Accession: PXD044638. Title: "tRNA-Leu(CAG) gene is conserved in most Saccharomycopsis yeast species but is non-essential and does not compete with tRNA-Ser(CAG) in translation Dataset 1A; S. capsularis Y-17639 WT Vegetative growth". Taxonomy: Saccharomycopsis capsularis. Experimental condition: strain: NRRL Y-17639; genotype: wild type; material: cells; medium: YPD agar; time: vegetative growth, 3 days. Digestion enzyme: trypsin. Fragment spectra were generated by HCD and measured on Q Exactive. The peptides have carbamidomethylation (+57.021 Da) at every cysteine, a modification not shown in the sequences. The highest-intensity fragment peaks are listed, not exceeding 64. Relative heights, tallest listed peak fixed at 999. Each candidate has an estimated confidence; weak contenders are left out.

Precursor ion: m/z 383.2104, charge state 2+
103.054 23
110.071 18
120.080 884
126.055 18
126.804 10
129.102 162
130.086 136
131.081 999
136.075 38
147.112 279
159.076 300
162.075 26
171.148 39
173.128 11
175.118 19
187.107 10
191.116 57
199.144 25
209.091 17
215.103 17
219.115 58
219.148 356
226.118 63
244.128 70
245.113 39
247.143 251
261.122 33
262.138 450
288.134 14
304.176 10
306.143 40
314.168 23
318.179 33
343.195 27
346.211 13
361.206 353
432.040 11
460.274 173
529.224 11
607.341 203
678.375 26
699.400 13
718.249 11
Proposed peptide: SAFVVDK
Estimated confidence: very strong
Alternative assignments: n/a
Modified residues: none
Molecular formula: C35H56N8O11
Theoretical neutral mass: 764.4069 Da
Precursor mass error: -0.8 ppm
Intensity explained: 92%
Backbone bonds with an ion: 6 of 6
Observed mass: 764.406 Da
Assignments: 147.112 y1, 262.138 y2, 361.206 y3, 460.274 y4, 607.341 y5, 304.176 y5^2, 678.375 y6, 159.076 b2, 306.143 b3, 129.102 y1-H2O, 130.086 y1-NH3, 244.128 y2-H2O, 245.113 y2-NH3, 343.195 y3-H2O, 288.134 b3-H2O, 131.081 a2, 171.148 int. VV-CO, 187.107 int. VD-CO, 199.144 int. VV, 215.103 int. VD, 219.148 int. FV-CO, 247.143 int. FV, 314.168 int. VVD, 318.179 int. AFV, 346.211 int. FVV, 120.080 F immonium